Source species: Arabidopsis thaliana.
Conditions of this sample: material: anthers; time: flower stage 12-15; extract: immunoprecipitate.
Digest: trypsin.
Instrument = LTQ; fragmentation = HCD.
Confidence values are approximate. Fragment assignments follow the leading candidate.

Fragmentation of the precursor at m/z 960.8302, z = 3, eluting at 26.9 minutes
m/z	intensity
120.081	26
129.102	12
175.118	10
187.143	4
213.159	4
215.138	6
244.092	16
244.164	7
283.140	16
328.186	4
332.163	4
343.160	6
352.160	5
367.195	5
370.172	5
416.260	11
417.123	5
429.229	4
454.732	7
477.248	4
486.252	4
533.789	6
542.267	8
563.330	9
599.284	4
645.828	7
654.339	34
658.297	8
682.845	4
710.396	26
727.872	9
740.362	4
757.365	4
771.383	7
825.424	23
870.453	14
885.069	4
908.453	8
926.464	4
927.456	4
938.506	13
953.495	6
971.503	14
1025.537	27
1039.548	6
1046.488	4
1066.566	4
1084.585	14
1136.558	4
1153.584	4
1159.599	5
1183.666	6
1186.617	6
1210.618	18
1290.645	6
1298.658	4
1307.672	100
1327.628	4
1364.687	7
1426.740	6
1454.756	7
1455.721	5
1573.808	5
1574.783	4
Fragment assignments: [(175.118, "y1 +R"), (416.260, "y4 +GAL"), (563.330, "y5 +F"), (710.396, "y6 +F"), (825.424, "y7 +D"), (938.506, "y8 +I"), (1025.537, "y9 +S"), (1210.618, "y11 +GQ"), (1307.672, "y12 +P"), (654.339, "y12^2+"), (727.872, "y13^2+ +F"), (658.297, "b5"), (771.383, "b6 +I"), (870.453, "b7 +V"), (971.503, "b8 +T"), (486.252, "b8^2+"), (1084.585, "b9 +L"), (1426.740, "b12 +VDQ"), (1573.808, "b13 +F"), (1290.645, "y12-NH3"), (645.828, "y12-NH3^2+"), (953.495, "b8-H2O"), (477.248, "b8-H2O^2+"), (1066.566, "b9-H2O"), (533.789, "b9-H2O^2+"), (187.143, "internal-TL-CO"), (213.159, "internal-IV"), (215.138, "internal-TL"), (244.092, "internal-DQ"), (283.140, "internal-PGQ"), (328.186, "internal-DIV"), (343.160, "internal-VDQ"), (370.172, "internal-PGQS"), (120.081, "imm(F)")]
Possible peptides: {"[Carbamidomethyl]-IKDEDIVTLVDQFPGQSIDFFGALR": 0.35, "IKDED[Carbamidomethyl]IVTLVDQFPGQSIDFFGALR": 0.15, "IKD[Carbamidomethyl]EDIVTLVDQFPGQSIDFFGALR": 0.10, "IKDE[Carbamidomethyl]DIVTLVDQFPGQSIDFFGALR": 0.10}
The doubt is over which residue is modified.